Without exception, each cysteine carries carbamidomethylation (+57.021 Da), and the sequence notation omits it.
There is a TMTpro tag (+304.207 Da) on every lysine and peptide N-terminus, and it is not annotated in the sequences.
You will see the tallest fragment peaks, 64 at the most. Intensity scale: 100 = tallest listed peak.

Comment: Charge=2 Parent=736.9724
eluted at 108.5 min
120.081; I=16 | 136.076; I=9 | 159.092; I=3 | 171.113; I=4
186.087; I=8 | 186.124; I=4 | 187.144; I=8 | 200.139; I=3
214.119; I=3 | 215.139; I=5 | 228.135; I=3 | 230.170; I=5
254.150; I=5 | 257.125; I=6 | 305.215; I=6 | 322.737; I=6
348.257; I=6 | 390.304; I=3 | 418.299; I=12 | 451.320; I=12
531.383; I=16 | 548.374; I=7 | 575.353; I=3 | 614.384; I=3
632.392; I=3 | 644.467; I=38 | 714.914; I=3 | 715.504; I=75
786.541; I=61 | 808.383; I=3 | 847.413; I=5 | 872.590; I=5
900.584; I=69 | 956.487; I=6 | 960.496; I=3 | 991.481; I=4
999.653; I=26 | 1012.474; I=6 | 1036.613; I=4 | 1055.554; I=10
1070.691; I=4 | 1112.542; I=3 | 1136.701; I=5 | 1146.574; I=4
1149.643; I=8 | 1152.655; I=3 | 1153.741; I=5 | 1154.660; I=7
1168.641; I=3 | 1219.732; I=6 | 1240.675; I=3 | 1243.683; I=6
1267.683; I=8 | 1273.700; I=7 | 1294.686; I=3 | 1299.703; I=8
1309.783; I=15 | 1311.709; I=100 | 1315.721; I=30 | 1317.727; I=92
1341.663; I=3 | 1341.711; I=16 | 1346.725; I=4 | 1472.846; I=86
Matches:
* LLLAANVATLGL, probability 99%
Modified residues: only the fixed ones; Elemental formula: C62[13C]7H122N14[15N]2O18; Calculated monoisotopic mass: 1471.9299 Da; Error: +0.3 ppm; Cleavages seen: 8 of 11; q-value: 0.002; From protein: Neurochondrin (Ncdn, O35095); Taxon: Rattus norvegicus; Precursor neutral mass: 1471.930 Da; Termini: one end was not made by the enzyme; Order taken from the database: T9-L12
Matched peaks: 171.113 is y_2-H2O; 257.125 is int. AAN; 305.215 is cleaved tag; 390.304 is a_1; 418.299 is b_1; 531.383 is b_2; 644.467 is b_3; 715.504 is b_4; 786.541 is b_5; 872.590 is a_6; 900.584 is b_6; 999.653 is b_7; 1070.691 is b_8

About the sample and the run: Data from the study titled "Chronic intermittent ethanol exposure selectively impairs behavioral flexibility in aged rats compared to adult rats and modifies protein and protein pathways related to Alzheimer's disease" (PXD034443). The sample derives from Rattus norvegicus. Conditions of this sample: material: hippocampus; time: young adult (8 weeks old at start); tmt mix: ethanol gavage and water gavage rats; fraction: 2. The digestion used trypsin. MS used: Q Exactive HF.